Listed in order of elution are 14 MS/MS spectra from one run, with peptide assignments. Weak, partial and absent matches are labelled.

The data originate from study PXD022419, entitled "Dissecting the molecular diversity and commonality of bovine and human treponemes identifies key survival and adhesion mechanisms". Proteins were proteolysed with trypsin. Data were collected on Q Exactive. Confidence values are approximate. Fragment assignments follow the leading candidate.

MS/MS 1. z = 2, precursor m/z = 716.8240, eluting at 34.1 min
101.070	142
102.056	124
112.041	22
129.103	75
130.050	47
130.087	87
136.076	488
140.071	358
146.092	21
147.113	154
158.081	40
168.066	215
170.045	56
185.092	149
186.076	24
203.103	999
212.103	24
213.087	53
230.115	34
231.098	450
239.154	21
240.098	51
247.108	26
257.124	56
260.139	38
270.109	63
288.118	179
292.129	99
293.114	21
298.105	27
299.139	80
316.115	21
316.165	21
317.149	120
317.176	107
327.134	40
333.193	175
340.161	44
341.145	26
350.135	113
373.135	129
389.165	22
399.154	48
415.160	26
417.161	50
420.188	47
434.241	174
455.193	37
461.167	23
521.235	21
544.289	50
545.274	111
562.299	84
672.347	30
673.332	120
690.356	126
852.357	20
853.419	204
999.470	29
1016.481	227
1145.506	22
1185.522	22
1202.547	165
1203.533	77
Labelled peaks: y1 +K at 147.113 | y2 +W at 333.193 | y3 +T at 434.241 | y4 +Q at 562.299 | y5 +Q at 690.356 | y6 +Y at 853.419 | y7 +Y at 1016.481 | y9 +GE at 1202.547 | b2 +TE at 231.098 | b3 +G at 288.118 | b4 +E at 417.161 | y1-H2O at 129.103 | y1-NH3 at 130.087 | y2-NH3 at 316.165 | y4-H2O at 544.289 | y4-NH3 at 545.274 | y5-H2O at 672.347 | y5-NH3 at 673.332 | y9-NH3 at 1185.522 | b2-H2O at 213.087 | b3-H2O at 270.109 | b4-H2O at 399.154 | a2 at 203.103 | a4 at 389.165 | int. QT-H2O at 212.103 | int. QT at 230.115 | int. QQ at 257.124 | int. YQ at 292.129 | int. EY at 293.114 | int. EGE-H2O at 298.105 | int. YY-CO at 299.139 | int. EGE at 316.115 | int. YY at 327.134 | int. GEY at 350.135 | int. YQQ at 420.188 | int. YYQ at 455.193 | int. YQQT at 521.235 | immonium Q at 101.070 | immonium E at 102.056 | immonium Y at 136.076
Potential peptides:
1) TEGEYYQQTWK, very strong
Matched intensity: 75%
From protein: Oligopeptide ABC transporter substrate-bindingprotein (TPE_2092, S6A4N0)
Order not fixed by the main ion series: T1-E2

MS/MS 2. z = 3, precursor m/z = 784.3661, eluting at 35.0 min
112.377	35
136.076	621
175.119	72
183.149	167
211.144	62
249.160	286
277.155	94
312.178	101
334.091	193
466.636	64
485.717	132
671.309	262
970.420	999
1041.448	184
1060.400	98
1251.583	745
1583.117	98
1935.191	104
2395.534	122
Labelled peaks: y1 +R at 175.119 | y2 +H at 312.178 | y5 +TEE at 671.309 | y8 +PSD at 970.420 | y8++ at 485.717 | y9 +A at 1041.448 | y11 +PI at 1251.583 | b2 +IY at 277.155 | a2 at 249.160 | int. PI-CO at 183.149 | int. PI at 211.144 | immonium Y at 136.076
Potential peptides:
1) IYTEGYGSTQPIAPSDTEEHR, strong
Matched intensity: 84%
From protein: OmpA protein (TPE_2506, S6A1Y0)
Order not fixed by the main ion series: I1-Y2, T3-Q10, P11-I12, P14-D16, T17-E19

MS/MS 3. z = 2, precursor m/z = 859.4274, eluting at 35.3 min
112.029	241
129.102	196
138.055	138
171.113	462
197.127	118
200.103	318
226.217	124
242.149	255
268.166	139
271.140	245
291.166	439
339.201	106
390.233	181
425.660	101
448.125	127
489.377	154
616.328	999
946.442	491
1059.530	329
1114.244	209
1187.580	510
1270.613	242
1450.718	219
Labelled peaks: y3 +SGK at 291.166 | y4 +V at 390.233 | y6 +PE at 616.328 | y9 +SEN at 946.442 | y10 +L at 1059.530 | y12 +GA at 1187.580 | b2 +IG at 171.113 | b3 +A at 242.149 | y1-H2O at 129.102 | b16-CH4SO at 1450.718 | int. GAA at 200.103 | int. GAAA at 271.140
Potential peptides:
1) IGAAAM[Oxidation]GALSENPEVSGK, strong
Matched intensity: 73%
From protein: H+transporting two-sector ATPase subunit C (TPE_1790, S6A8R0)
Order not fixed by the main ion series: I1-G2, A4-M6, G7-A8, S10-N12, P13-E14, S16-K18

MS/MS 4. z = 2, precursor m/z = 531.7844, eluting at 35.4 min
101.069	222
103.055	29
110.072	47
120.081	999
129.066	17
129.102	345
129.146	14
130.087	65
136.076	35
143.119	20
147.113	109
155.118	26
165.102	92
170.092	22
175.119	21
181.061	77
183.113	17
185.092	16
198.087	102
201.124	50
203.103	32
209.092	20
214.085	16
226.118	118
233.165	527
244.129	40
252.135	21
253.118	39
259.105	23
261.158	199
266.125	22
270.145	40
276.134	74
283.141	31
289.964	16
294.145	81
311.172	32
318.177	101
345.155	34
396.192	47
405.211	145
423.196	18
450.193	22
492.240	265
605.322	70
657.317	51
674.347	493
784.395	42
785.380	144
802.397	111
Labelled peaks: y1 +K at 147.113 | y3 +GG at 261.158 | y8 at 674.347 | b2 +KM[Oxidation] at 276.134 | b8 at 802.397 | y1-H2O at 129.102 | y1-NH3 at 130.087 | y3-NH3 at 244.129 | y8-NH3 at 657.317 | b8-H2O at 784.395 | b8-NH3 at 785.380
Potential peptides:
1) KM[Oxidation]IEGGVAGGK, strong
Matched intensity: 32%
From protein: Putative K(+)-stimulated pyrophosphate-energized sodium pump (hppA, S6A377)
Order not fixed by the main ion series: K1-M2, E4-A8

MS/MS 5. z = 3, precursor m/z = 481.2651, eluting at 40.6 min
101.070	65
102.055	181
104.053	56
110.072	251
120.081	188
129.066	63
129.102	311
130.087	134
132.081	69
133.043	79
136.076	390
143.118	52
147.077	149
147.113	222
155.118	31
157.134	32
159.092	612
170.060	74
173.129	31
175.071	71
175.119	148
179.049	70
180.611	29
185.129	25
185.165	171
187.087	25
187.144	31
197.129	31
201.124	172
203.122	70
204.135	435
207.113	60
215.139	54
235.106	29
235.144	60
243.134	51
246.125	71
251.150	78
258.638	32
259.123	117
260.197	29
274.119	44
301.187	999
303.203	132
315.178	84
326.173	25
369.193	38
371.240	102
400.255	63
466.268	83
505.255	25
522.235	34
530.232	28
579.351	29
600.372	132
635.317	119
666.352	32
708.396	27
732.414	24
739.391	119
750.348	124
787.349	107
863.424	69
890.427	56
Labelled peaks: y1 +K at 147.113 | y2 +G at 204.135 | y3 +V at 303.203 | y4 +Y at 466.268 | y5 +L at 579.351 | y6 +E at 708.396 | y1-H2O at 129.102 | y1-NH3 at 130.087 | immonium E at 102.055 | immonium H at 110.072 | immonium Y at 136.076
Potential peptides:
1) NALHAGAVELYVGK, very strong
Matched intensity: 30%
Order not fixed by the main ion series: N1-V8

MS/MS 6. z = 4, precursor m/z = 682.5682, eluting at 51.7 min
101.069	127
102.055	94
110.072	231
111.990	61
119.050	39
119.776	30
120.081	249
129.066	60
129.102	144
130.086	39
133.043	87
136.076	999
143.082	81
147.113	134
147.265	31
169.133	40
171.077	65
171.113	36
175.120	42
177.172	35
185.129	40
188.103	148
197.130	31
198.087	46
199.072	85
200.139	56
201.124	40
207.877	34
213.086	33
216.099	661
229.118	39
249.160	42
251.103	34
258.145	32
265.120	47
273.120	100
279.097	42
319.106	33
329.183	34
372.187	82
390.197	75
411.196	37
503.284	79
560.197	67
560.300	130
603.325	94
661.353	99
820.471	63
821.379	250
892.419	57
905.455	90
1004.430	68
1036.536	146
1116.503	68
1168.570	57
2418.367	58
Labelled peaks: y1 +K at 147.113 | y3 +NE at 390.197 | y4 +L at 503.284 | y5 +G at 560.300 | y6 +T at 661.353 | y7 +C[Carbamidomethyl] at 821.379 | y7++ at 411.196 | y8 +A at 892.419 | b2 +NT at 216.099 | b3 +G at 273.120 | b4 +V at 372.187 | y1-H2O at 129.102 | y1-NH3 at 130.086 | y2-H2O at 258.145 | b2-H2O at 198.087 | b2-NH3 at 199.072 | a2 at 188.103 | int. AA at 143.082 | int. IG at 171.113 | int. DY-CO at 251.103 | int. DY at 279.097 | int. C[Carbamidomethyl]TG at 319.106 | int. HC[Carbamidomethyl]FD at 560.197 | immonium E at 102.055 | immonium H at 110.072 | immonium F at 120.081 | immonium C(cam) at 133.043 | immonium Y at 136.076
Potential peptides:
1) NTGVIGSSVIHC[Carbamidomethyl]FDYNAAC[Carbamidomethyl]TGLNEK, strong
Matched intensity: 73%
From protein: Coenzyme A disulfide reductase (TPE_2679, S6A585)
Order not fixed by the main ion series: N1-T2, I5-A17, N23-E24

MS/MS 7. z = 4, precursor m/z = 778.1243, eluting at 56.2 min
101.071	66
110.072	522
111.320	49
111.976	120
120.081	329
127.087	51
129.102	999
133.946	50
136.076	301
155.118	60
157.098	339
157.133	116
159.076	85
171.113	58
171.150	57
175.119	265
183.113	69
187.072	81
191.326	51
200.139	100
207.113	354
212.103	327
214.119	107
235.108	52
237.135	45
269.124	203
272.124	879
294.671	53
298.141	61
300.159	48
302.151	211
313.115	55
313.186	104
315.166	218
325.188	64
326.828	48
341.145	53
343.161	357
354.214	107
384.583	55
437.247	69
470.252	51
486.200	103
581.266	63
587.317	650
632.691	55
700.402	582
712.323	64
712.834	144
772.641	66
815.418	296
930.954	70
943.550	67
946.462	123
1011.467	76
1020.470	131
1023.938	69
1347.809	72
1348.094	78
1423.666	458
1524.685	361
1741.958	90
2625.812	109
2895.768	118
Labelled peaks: y1 +R at 175.119 | y5 at 587.317 | y6 +I at 700.402 | y7 +D at 815.418 | y8 +M at 946.462 | y12 at 1423.666 | y12++ at 712.323 | y13 +T at 1524.685 | b2 +GV at 157.098 | b3 +D at 272.124 | b4 +A at 343.161 | y17-NH3++ at 1011.467 | a2 at 129.102 | a4 at 315.166 | int. DA-CO at 159.076 | int. DA at 187.072 | int. SF-CO at 207.113 | int. PN at 212.103 | int. SF at 235.108 | int. VH at 237.135 | int. GPN at 269.124 | int. FGP at 302.151 | int. PNL at 325.188 | int. PNE at 341.145 | immonium H at 110.072 | immonium F at 120.081 | immonium Y at 136.076
Potential peptides:
1) GVDAISFGPNLYDVHTPNEHMDIPSVER, strong
Matched intensity: 75%
From protein: Cytosol non-specific dipeptidase (TPE_1481, S6A3Z7)
Order not fixed by the main ion series: G1-V2, I5-H15, P17-H20, P24-E27

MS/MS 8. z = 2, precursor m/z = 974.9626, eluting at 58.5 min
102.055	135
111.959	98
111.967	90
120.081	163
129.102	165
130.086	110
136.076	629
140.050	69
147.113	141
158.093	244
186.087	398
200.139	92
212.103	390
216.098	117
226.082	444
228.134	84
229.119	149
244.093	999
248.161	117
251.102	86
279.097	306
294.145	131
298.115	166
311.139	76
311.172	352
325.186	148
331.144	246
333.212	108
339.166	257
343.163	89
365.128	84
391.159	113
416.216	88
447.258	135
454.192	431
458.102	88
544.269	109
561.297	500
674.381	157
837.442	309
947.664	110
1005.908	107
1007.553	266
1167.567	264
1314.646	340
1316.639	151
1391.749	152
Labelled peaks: y1 +K at 147.113 | y3 +SV at 333.212 | y4 +N at 447.258 | y5 +N at 561.297 | y6 +I at 674.381 | y7 +Y at 837.442 | y9 +GL at 1007.553 | y10 +C[Carbamidomethyl] at 1167.567 | y11 +F at 1314.646 | b2 +EN at 244.093 | y1-H2O at 129.102 | y1-NH3 at 130.086 | y5-NH3 at 544.269 | b2-H2O at 226.082 | b3-H2O at 339.166 | b4-H2O at 454.192 | a1 at 102.055 | a2 at 216.098 | int. NI-CO at 200.139 | int. NI at 228.134 | int. ID at 229.119 | int. DY-CO at 251.102 | int. DY at 279.097 | int. YF at 311.139 | int. C[Carbamidomethyl]GL at 331.144 | int. NID at 343.163 | int. FC[Carbamidomethyl]G at 365.128 | immonium F at 120.081 | immonium Y at 136.076
Potential peptides:
1) ENIDYFC[Carbamidomethyl]GLYINNSVK, very strong
Matched intensity: 70%
From protein: ABC transporter ATP-binding protein (TPE_0790, S6A364)
Order not fixed by the main ion series: E1-N2, I3-Y5, G8-L9, S14-V15

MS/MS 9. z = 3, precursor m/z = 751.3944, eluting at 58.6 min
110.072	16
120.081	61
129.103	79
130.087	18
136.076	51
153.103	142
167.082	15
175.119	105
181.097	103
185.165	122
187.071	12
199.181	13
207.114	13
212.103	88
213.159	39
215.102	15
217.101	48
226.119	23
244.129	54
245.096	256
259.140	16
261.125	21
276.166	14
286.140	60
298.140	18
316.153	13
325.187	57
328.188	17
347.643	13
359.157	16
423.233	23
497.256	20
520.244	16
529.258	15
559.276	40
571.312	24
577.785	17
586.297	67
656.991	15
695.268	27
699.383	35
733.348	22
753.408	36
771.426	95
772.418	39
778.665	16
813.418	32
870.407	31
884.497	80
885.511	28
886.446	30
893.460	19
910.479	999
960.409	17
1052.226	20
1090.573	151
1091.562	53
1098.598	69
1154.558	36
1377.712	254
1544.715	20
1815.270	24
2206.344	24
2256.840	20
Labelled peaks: y1 +R at 175.119 | y2 +T at 276.166 | y3 +F at 423.233 | y4 +Y at 586.297 | y5 +L at 699.383 | y6 +N at 813.418 | y7 +P at 910.479 | y8++ +M[Oxidation] at 529.258 | y9 +P at 1154.558 | y9++ at 577.785 | b2 +VL at 213.159 | b3 +D at 328.188 | b5 +KD at 571.312 | b7 +SL at 771.426 | b8 +L at 884.497 | b10 +VD at 1098.598 | y2-NH3 at 259.140 | y7-NH3 at 893.460 | y9-CH4SO at 1090.573 | b7-H2O at 753.408 | a2 at 185.165 | int. PN at 212.103 | int. VD at 215.102 | int. PM[Oxidation]-CO at 217.101 | int. DK at 244.129 | int. PM[Oxidation] at 245.096 | int. DSL-H2O at 298.140 | int. DSL at 316.153 | int. PNL at 325.187 | int. DKD at 359.157 | immonium F at 120.081 | immonium Y at 136.076
Potential peptides:
1) VLDKDSLLVDPM[Oxidation]PNLYFTR, very strong
Matched intensity: 68%
From protein: Arginine deiminase (arcA, S6A2A1)
Order not fixed by the main ion series: V1-L2, K4-D5, S6-L7, V9-D10

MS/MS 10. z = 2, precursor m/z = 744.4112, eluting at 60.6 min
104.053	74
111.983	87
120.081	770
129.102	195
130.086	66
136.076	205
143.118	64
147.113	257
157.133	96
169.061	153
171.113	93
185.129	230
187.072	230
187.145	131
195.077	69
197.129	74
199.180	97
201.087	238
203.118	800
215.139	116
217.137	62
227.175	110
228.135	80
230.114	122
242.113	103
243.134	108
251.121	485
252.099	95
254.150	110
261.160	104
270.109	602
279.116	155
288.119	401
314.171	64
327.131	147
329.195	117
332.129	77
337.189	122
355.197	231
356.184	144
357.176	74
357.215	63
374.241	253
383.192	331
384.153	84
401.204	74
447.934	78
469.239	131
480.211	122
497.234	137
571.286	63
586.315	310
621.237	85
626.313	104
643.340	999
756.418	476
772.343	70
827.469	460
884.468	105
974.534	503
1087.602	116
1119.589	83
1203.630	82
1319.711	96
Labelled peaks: y1 +K at 147.113 | y3 +NI at 374.241 | y5 +PD at 586.315 | y6 +G at 643.340 | y7 +I at 756.418 | y8 +A at 827.469 | y9 +F at 974.534 | y10 +L at 1087.602 | b2 +EG at 187.072 | b3 +T at 288.119 | b4 +L at 401.204 | y1-H2O at 129.102 | y1-NH3 at 130.086 | y3-NH3 at 357.215 | y6-NH3 at 626.313 | b2-H2O at 169.061 | b3-H2O at 270.109 | b4-H2O at 383.192 | int. IG-CO at 143.118 | int. AI-CO at 157.133 | int. IG at 171.113 | int. AI at 185.129 | int. TL-CO at 187.145 | int. TL-H2O at 197.129 | int. LL-CO at 199.180 | int. TL at 215.139 | int. LL at 227.175 | int. NI at 228.135 | int. LF at 261.160 | int. PDN at 327.131 | int. GPDN at 384.153 | immonium F at 120.081
Potential peptides:
1) EGTLLFAIGPDNIK, very strong
Matched intensity: 63%
From protein: Uncharacterized protein (TPE_2325, S6A917)
Order not fixed by the main ion series: E1-G2, P10-D11, N12-I13

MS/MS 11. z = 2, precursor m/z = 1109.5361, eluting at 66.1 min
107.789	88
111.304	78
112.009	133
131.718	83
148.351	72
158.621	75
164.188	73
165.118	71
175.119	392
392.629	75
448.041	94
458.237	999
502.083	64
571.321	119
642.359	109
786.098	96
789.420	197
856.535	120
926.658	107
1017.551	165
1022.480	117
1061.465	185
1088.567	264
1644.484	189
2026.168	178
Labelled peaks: y1 +R at 175.119 | y4 +PAD at 458.237 | y5 +I at 571.321 | y6 +A at 642.359 | y7 +F at 789.420 | y10 +ADL at 1088.567
Potential peptides:
1) IDATDASNQDVADLFAIPADR, strong
Matched intensity: 50%
From protein: Family 1 extracellular solute-binding protein (TPE_2451, S5ZWW4)
Order not fixed by the main ion series: I1-V11, A12-L14, P18-D20

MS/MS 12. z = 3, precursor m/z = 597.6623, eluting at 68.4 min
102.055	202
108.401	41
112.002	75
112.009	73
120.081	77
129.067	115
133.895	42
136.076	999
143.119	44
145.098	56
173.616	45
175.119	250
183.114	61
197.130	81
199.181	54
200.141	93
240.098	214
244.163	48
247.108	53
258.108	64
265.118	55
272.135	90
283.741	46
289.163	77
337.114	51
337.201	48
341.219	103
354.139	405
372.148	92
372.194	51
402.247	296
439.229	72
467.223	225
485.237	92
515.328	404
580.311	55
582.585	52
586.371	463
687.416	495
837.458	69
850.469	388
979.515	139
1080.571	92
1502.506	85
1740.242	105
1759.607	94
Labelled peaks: y1 +R at 175.119 | y2 +N at 289.163 | y3 +L at 402.247 | y4 +L at 515.328 | y5 +A at 586.371 | y6 +T at 687.416 | y7 +Y at 850.469 | y8 +E at 979.515 | y9 +T at 1080.571 | b2 +EQ at 258.108 | b3 +N at 372.148 | b4 +L at 485.237 | y2-NH3 at 272.135 | b2-H2O at 240.098 | b3-H2O at 354.139 | b4-H2O at 467.223 | b5-H2O at 580.311 | a1 at 102.055 | int. YT-H2O at 247.108 | int. YT at 265.118 | int. NLI at 341.219 | immonium Y at 136.076
Potential peptides:
1) EQNLILTEYTALLNR, very strong
Matched intensity: 77%
From protein: Uncharacterized protein (TPE_0327, S5ZXX2)
Order not fixed by the main ion series: E1-Q2

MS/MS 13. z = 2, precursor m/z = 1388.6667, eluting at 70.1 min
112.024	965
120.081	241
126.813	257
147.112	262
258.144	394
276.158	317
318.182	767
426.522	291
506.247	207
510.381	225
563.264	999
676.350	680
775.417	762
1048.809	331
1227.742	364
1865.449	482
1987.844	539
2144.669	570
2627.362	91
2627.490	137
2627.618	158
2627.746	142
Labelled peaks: y1 +K at 147.112 | y2 +E at 276.158 | y4 +TE at 506.247 | y5 +G at 563.264 | y6 +I at 676.350 | y7 +V at 775.417 | b3 +LFG at 318.182 | y2-H2O at 258.144 | immonium F at 120.081
Potential peptides:
1) LFGINSAETDEDGYNYIVVIGTEEK, strong
Matched intensity: 50%
From protein: Chemotaxis protein CheA (cheA, S5ZLZ8)
Order not fixed by the main ion series: L1-G3, I4-V18, T22-E23

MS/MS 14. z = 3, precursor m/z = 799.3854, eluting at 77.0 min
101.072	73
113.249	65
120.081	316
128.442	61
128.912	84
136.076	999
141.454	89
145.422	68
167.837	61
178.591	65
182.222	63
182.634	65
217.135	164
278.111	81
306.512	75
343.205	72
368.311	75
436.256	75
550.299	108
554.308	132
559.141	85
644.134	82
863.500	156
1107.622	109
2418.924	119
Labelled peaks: y4 at 436.256 | y5 +N at 550.299 | y8 +SLI at 863.500 | y10 +PF at 1107.622 | immonium Q at 101.072 | immonium F at 120.081 | immonium Y at 136.076
Potential peptides:
1) FYQNC[Carbamidomethyl]EAVYNPFSLINAFAK, weak